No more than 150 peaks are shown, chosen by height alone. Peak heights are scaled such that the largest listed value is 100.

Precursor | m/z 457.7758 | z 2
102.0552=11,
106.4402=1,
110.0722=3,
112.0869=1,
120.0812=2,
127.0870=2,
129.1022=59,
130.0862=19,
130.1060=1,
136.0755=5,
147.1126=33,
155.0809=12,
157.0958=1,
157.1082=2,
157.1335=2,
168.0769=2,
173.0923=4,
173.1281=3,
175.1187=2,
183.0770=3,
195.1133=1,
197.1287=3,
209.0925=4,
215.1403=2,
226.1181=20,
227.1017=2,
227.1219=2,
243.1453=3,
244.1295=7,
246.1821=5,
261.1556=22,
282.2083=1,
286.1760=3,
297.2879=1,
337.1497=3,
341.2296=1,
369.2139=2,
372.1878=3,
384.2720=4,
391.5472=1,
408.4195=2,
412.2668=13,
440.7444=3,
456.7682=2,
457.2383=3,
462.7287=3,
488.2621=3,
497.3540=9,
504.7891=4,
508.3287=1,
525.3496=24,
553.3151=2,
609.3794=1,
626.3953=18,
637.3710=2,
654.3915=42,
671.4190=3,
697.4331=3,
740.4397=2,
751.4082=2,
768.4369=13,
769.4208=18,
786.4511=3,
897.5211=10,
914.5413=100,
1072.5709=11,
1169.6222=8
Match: RIAALENK, 0.99
Modifications: none
Molecular formula: C39H71N13O12
Share of listed intensity explained: 70%
Cleavages seen: 5 of 7
Order taken from the database: R1-A3
Annotated peaks: 102.0552 = imm E, 112.0869 = imm R-NH3, 129.1022 = y1-H2O, 130.0862 = y1-NH3, 130.1060 = y1-H2O+i, 147.1126 = y1, 243.1453 = y2-H2O, 244.1295 = y2-NH3, 261.1556 = y2, 341.2296 = b3, 372.1878 = y3-H2O, 384.2720 = a4, 412.2668 = b4, 497.3540 = a5, 508.3287 = b5-NH3, 525.3496 = b5, 626.3953 = a6, 637.3710 = b6-NH3, 654.3915 = b6, 740.4397 = a7, 751.4082 = b7-NH3, 768.4369 = b7, 914.5413 = p

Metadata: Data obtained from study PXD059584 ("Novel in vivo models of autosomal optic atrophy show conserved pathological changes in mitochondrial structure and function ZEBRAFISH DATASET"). Taxonomy: Danio rerio. Sample details: material: larval heads. Enzymatic digestion was performed using trypsin. Note that the instrument was Q Exactive. Multiply charged fragments may be listed at their singly charged m/z, since the data were charge-deconvoluted.